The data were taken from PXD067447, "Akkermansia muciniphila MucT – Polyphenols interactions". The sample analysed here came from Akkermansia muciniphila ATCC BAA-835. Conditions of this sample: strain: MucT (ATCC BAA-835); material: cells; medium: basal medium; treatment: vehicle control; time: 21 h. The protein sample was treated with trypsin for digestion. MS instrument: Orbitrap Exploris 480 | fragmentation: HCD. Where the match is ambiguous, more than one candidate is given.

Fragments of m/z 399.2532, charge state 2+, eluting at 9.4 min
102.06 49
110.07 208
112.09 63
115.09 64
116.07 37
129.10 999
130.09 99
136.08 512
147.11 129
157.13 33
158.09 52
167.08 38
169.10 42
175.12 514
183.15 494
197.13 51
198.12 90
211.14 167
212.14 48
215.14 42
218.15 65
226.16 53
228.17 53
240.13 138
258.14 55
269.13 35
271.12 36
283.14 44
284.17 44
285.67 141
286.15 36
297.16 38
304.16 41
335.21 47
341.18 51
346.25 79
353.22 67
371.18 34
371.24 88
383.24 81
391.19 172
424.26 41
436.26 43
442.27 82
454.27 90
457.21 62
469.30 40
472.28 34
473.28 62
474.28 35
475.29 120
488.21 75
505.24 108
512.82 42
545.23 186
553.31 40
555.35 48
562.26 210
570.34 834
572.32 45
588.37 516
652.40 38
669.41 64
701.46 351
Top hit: KVPNALR
Est. probability: 98%
Could also be: n/a
PTMs: none; Precursor error: -0.1 ppm; Explained intensity: 25%; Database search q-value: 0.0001; Precursor neutral mass: 796.492 Da; Residues whose order the peaks leave open: N4-L6
Peak assignments: y1+ (175.12), y4+ (473.28), y5+ (570.34), y5++ (285.67), y6+ (669.41), y6++ (335.21), b2+ (228.17), y1-NH3+ (158.09), y5-NH3+ (553.31), b2-NH3+ (211.14), int(PNA) (283.14), imm. R-NH3 (112.09)